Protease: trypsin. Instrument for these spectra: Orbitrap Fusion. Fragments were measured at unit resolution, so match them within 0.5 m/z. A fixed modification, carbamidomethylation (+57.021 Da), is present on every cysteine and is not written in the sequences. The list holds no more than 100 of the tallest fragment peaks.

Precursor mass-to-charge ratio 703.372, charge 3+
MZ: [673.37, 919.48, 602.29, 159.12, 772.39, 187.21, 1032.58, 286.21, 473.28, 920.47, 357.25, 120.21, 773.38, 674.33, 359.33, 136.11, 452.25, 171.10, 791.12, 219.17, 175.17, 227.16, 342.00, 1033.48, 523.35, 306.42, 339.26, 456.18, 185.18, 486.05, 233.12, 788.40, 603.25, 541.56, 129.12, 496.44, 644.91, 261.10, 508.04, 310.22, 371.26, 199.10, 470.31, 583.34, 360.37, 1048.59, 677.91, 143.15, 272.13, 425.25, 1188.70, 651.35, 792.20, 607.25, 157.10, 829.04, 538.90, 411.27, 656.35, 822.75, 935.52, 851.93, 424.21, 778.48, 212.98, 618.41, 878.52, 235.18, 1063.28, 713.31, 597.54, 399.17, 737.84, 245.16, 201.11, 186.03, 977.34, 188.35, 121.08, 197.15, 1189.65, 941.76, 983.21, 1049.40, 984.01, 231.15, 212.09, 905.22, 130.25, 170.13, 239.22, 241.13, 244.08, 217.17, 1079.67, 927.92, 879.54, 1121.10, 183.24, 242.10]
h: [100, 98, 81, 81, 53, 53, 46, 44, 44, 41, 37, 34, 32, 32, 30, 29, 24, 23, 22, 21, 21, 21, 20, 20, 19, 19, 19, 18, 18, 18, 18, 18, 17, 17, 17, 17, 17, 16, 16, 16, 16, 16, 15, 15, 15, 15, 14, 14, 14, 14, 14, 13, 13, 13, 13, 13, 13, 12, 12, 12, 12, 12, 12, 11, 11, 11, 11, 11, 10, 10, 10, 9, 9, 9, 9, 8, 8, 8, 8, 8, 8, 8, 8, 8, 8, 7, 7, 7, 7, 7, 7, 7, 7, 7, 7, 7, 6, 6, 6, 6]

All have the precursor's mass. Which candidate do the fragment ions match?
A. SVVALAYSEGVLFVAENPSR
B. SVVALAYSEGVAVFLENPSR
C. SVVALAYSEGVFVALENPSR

SVVALAYSEGVLFVAENPSR (A). Matching the b and y ions to the spectrum gives 16 for A, 14 for B and 14 for C.

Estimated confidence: 0.99
Labelled peaks:
- y1, 175.17
- y3, 359.33
- y4, 473.28
- y5, 602.29
- y6, 673.37
- y7, 772.39
- y8, 919.48
- y9, 1032.58
- y11, 1188.70
- b2, 187.21
- b3, 286.21
- b4, 357.25
- b5, 470.31
- b11++, 538.90
- y1-H2O, 157.10
- y2-H2O, 244.08
- y2-NH3, 245.16
- y6-NH3, 656.35
- b4-H2O, 339.26
- b6-H2O, 523.35
- a2, 159.12
- imm. F, 120.21
- imm. Y, 136.11
- y5 M+1, 603.25
- y6 M+1, 674.33
- y7 M+1, 773.38
- y9 M+1, 1033.48